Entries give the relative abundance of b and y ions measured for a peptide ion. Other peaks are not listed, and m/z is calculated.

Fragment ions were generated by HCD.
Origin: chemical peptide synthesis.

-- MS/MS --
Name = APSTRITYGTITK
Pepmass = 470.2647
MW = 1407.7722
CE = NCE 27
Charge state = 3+
mass	intensity	label
147.113	8	y1
169.097	7	b2
248.160	8	y2
519.314	4	y5
577.332	9	y10++
620.848	100	y11++
669.375	40	y12++
682.377	4	y6
783.425	1	y7

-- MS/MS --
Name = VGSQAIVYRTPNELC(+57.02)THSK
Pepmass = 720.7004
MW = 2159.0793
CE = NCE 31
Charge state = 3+
mass	intensity	label
147.113	18	y1
157.097	17	b2
234.145	14	y2
244.129	5	b3
371.204	5	y3
443.225	15	b5
472.251	4	y4
538.298	3	b10++
556.309	6	b6
632.282	5	y5
671.830	15	y11++
745.366	10	y6
753.362	44	y12++
802.896	99	y13++
859.438	98	y14++
874.409	4	y7
894.957	99	y15++
895.449	100	b16++
958.986	12	y16++
1002.502	15	y17++
1031.013	44	y18++
1085.504	5	y9

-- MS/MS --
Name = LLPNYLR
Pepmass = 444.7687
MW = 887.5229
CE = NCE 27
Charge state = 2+
mass	intensity	label
175.119	3	y1
227.175	12	b2
288.203	1	y2
331.685	89	y5++
388.227	2	y6++
451.266	8	y3
565.309	16	y4
662.362	100	y5

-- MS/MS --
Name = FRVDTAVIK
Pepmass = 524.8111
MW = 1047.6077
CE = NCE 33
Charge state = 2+
mass	intensity	label
147.113	47	y1
260.197	27	y2
304.177	2	b2
345.682	2	b6++
359.265	2	y3
518.272	14	b4
531.350	5	y5
619.320	7	b5
690.357	56	b6
745.445	4	y7
789.425	100	b7
902.509	26	b8

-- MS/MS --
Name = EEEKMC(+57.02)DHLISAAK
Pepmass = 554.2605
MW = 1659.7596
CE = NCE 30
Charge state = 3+
mass	intensity	label
147.113	100	y1
218.150	32	y2
259.092	26	b2
289.187	11	y3
370.227	32	y7++
376.219	47	y4
427.740	11	y8++
489.303	84	y5
530.197	42	b8++
573.276	74	y10++
586.739	26	b9++
602.387	63	y6
637.323	47	y11++
643.281	11	b10++
686.797	11	b11++
701.844	53	y12++
739.446	16	y7
757.834	16	b13++
766.366	5	y13++

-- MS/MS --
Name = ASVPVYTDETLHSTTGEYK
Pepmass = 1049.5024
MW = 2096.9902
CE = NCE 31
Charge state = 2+
mass	intensity	label
147.113	4	y1
159.076	4	b2
258.145	1	b3
310.176	12	y2
355.198	6	b4
439.219	1	y3
454.266	1	b5
496.240	4	y4
597.288	5	y5
698.336	5	y6
741.341	3	y13++
785.368	15	y7
822.873	25	y14++
872.407	6	y15++
920.934	100	y16++
922.427	23	y8
970.468	8	y17++
1035.510	6	y9
1136.558	8	y10
1265.601	10	y11
1313.637	2	b12
1380.628	10	y12
1481.675	20	y13
1644.739	20	y14
1743.807	5	y15
1840.860	14	y16

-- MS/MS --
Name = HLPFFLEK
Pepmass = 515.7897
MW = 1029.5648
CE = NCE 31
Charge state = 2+
mass	intensity	label
147.113	10	y1
251.150	99	b2
276.155	8	y2
389.239	11	y3
390.718	2	y6++
495.271	4	b4
536.308	12	y4
642.340	10	b5
683.376	4	y5
755.424	5	b6
780.429	100	y6
884.466	2	b7
893.513	10	y7

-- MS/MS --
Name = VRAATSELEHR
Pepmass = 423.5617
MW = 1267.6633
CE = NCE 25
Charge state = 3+
mass	intensity	label
156.593	12	y2++
175.119	18	y1
221.114	5	y3++
250.153	3	b5++
256.177	2	b2
277.656	36	y4++
293.669	4	b6++
312.178	58	y2
327.214	1	b3
342.177	8	y5++
358.190	9	b7++
385.693	13	y6++
398.251	17	b4
414.732	3	b8++
436.217	3	y7++
441.220	95	y3
479.254	2	b9++
499.299	36	b5
507.254	2	y9++
547.783	6	b10++
554.305	79	y4
586.331	42	b6
683.347	22	y5
715.373	100	b7
770.379	11	y6
828.457	14	b8
957.500	9	b9

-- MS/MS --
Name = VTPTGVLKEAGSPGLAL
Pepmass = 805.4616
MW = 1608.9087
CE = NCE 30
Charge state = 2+
mass	intensity	label
132.102	11	y1
201.123	31	b2
203.139	35	y2
316.223	4	y3
373.245	1	y4
399.224	2	b4
456.245	8	b5
470.297	100	y5
555.314	13	b6
557.329	7	y6
614.351	4	y7
619.343	1	b13++
647.854	11	b14++
668.398	11	b7
685.388	4	y8
704.396	5	b15++
705.404	33	y15++
739.914	3	b16++
755.927	2	y16++
814.430	3	y9
925.535	8	b9
942.525	10	y10
996.572	12	b10
1053.594	5	b11
1055.609	13	y11
1140.626	20	b12
1154.678	3	y12
1211.699	9	y13
1294.700	10	b14
1312.747	4	y14
1407.784	5	b15
1409.800	15	y15

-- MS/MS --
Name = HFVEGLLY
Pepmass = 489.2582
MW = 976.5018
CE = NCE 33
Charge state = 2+
mass	intensity	label
182.081	100	y1
285.135	37	b2
295.165	29	y2
384.203	12	b3
513.246	11	b4
570.267	46	b5
683.351	84	b6
796.435	20	b7